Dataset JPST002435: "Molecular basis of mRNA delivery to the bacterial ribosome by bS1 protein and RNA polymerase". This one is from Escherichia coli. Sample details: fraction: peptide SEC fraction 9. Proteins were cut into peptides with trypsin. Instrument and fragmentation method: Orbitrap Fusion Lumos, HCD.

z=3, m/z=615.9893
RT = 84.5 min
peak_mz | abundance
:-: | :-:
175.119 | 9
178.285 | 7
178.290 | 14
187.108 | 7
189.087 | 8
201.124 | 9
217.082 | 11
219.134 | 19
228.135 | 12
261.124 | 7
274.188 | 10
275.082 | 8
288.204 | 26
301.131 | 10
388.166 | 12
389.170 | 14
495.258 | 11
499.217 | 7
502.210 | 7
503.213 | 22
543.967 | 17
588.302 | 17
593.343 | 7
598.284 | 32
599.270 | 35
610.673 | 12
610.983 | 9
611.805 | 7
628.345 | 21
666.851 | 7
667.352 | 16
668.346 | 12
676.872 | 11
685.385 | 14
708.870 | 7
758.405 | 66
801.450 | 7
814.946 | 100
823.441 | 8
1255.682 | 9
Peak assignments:
  543.967 y14³⁺
  685.385 y12²⁺
  676.872 y12-NH3²⁺
  217.082 b2
  175.119 y1
  189.087 a2
Proposed peptides: {"SEM[Oxidation]IYGIHAVQALLER": "tentative, 60%"}